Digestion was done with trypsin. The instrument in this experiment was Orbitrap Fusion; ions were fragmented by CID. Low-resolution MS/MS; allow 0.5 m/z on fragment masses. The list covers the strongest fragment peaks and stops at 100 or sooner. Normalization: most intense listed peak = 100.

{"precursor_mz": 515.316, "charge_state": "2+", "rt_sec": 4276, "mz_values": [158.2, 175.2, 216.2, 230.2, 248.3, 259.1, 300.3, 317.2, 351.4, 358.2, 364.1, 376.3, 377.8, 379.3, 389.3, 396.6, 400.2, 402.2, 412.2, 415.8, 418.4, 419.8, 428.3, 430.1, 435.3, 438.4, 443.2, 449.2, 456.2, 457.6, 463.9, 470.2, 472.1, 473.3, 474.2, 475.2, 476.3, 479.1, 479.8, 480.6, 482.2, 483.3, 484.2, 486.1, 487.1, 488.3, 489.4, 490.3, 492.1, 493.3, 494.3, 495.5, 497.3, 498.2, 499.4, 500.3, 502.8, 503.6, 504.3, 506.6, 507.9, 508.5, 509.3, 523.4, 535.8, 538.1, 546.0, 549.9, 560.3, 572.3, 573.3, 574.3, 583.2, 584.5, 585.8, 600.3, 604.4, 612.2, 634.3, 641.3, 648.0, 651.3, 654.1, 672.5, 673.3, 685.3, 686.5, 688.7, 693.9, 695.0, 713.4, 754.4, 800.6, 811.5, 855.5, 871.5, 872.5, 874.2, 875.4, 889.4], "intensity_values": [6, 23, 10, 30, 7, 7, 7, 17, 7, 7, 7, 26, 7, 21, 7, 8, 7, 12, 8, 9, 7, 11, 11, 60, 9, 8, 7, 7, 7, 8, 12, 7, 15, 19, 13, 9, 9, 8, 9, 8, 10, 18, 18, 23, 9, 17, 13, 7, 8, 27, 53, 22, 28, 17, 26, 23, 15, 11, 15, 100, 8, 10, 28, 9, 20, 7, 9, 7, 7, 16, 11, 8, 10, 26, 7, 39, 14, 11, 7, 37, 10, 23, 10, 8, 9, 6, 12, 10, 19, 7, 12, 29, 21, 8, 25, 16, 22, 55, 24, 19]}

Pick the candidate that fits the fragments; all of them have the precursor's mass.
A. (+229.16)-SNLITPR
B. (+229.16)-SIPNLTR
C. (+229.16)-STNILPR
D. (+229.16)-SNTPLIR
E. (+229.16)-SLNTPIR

Choice B ((+229.16)-SIPNLTR).

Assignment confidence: 0.98
Marked peaks: 175.2 is y1, 259.1 is y2-NH3, 317.2 is b1, 402.2 is a2, 412.2 is b2-H2O, 430.1 is b2, 506.6 is precursor-H2O^2, 509.3 is b3-H2O, 583.2 is y5-NH3, 600.3 is y5, 641.3 is b4, 713.4 is y6, 754.4 is b5, 855.5 is b6